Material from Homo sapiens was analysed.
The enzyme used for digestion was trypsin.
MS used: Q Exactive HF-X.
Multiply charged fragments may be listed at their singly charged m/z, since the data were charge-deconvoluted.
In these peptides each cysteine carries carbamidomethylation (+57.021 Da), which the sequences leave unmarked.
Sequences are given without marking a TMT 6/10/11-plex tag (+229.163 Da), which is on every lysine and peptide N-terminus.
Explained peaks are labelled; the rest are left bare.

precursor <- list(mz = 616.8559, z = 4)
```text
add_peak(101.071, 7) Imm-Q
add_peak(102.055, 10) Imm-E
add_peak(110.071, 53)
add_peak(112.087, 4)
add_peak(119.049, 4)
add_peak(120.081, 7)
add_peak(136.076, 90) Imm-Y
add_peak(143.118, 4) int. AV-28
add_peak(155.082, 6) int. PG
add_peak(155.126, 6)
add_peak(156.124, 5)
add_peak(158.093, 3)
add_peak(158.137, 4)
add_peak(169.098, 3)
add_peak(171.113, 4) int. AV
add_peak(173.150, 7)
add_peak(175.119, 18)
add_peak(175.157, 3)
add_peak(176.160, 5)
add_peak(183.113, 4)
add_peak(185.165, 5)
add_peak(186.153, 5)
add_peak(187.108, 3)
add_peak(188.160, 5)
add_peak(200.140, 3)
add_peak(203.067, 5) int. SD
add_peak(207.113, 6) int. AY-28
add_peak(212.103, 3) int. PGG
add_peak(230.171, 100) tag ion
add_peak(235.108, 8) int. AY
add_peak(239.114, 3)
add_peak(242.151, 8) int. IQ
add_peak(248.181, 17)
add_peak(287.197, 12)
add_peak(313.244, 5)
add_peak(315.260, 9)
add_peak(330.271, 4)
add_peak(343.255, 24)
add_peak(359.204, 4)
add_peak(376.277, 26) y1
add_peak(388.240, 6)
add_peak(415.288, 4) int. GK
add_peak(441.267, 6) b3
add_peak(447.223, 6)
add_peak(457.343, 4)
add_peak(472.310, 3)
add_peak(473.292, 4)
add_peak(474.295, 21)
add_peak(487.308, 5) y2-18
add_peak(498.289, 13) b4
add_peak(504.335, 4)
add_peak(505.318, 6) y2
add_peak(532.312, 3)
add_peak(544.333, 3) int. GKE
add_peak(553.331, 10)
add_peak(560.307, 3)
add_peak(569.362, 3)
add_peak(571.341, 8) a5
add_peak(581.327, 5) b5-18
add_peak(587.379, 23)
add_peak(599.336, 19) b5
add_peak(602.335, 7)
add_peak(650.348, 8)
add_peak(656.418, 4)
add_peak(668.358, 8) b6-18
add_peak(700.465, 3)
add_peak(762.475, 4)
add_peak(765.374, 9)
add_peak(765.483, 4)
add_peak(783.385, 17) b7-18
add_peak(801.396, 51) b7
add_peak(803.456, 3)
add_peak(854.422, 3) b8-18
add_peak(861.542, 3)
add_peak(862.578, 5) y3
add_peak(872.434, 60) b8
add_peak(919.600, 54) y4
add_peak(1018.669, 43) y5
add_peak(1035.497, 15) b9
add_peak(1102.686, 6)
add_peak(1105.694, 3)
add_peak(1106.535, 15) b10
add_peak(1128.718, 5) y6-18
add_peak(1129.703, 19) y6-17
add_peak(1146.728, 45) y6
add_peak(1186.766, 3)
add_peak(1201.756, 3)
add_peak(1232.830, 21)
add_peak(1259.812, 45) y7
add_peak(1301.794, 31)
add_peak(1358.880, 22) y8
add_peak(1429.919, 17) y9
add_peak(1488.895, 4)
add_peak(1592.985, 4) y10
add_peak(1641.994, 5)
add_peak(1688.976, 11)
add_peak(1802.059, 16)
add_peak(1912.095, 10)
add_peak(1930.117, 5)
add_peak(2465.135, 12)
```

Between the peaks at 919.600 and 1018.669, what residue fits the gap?
The separation is 99.069, consistent with valine (V) at residue mass 99.068.

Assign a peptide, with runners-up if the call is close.
GPGGTSDAYAVIQVGKEK (very strong, 99%)

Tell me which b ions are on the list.
b3, b4, b5, b7, b8, b9 and b10.

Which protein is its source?
Rab11 family-interacting protein 1 (RAB11FIP1, Q6WKZ4), residues 34 to 51.